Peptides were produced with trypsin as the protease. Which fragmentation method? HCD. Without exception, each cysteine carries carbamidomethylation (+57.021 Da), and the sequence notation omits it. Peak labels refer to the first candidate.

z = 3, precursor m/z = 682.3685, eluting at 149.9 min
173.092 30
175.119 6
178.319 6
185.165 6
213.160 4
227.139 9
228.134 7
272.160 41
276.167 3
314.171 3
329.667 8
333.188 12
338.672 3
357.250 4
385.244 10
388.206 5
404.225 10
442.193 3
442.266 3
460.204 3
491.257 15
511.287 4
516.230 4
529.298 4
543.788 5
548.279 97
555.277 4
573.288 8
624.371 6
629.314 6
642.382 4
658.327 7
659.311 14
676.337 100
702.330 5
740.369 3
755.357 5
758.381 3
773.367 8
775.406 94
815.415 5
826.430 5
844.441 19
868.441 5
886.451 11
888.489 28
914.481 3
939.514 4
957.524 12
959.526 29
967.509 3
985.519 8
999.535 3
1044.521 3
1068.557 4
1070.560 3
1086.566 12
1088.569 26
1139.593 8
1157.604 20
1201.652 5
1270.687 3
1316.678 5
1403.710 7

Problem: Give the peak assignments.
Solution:
* 175.119 = y1
* 276.167 = y2
* 333.188 = y3
* 404.225 = y4
* 491.257 = y5
* 548.279 = y6
* 676.337 = y7
* 338.672 = y7++
* 775.406 = y8
* 388.206 = y8++
* 888.489 = y9
* 959.526 = y10
* 1088.569 = y11
* 1201.652 = y12
* 1316.678 = y13
* 1403.710 = y14
* 173.092 = b2
* 272.160 = b3
* 385.244 = b4
* 442.266 = b5
* 529.298 = b6
* 642.382 = b7
* 844.441 = b9
* 957.524 = b10
* 1086.566 = b11
* 1157.604 = b12
* 1270.687 = b13
* 658.327 = y7-H2O
* 659.311 = y7-NH3
* 329.667 = y7-H2O++
* 758.381 = y8-NH3
* 1070.560 = y11-H2O
* 511.287 = b6-H2O
* 624.371 = b7-H2O
* 826.430 = b9-H2O
* 939.514 = b10-H2O
* 1068.557 = b11-H2O
* 1139.593 = b12-H2O
* 357.250 = a4
* 185.165 = VI-CO internal
* 213.160 = VI internal
* 228.134 = VQ internal
* 314.171 = IEA internal

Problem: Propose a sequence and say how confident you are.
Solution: TAVIGSLSDIEAIVQGSAGTR (firm, 99%)

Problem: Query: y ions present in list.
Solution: y1, y2, y3, y4, y5, y6, y7, y8, y9, y10, y11, y12, y13 and y14.

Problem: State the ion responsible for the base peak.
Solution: m/z: 676.337 | Ion: y7 | Description: the last 7 residues (QGSAGTR), charge 1+

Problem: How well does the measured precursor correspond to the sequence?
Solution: The error is +1.8 ppm relative to the theoretical m/z of 682.3673.